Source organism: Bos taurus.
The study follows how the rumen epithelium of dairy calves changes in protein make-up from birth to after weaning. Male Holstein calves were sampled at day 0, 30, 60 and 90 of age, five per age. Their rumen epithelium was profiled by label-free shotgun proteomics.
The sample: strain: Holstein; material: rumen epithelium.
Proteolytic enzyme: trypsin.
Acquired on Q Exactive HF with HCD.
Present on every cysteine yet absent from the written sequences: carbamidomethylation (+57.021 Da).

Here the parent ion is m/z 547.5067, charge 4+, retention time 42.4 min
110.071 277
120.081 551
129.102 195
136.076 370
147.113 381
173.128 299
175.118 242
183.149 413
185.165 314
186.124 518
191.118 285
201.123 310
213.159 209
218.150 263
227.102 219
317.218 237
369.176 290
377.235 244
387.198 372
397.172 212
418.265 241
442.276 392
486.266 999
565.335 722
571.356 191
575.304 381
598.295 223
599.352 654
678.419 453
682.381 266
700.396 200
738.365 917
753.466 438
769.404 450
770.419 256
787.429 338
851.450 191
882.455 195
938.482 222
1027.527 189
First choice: AFDQQMASLVTEHMAGHGTR [possible, 50%]; alternatively VTDMESMKYIMRYNNYK as its M+1 isotope [unlikely, 5%]
Different peptides fit this precursor.
Fragment matches, taking the likeliest candidate: 120.081 immonium F, 191.118 a2, 110.071 immonium H, 175.118 y1, 598.295 y6
Likely also present: RTEVLTSLYEEAVK (3+), giving 147.113 y1, 317.218 y3, 387.198 b3, 486.266 b4, 575.304 y5, 599.352 b5, 700.396 b6, 738.365 y6, 787.429 b7, 851.450 y7, 938.482 y8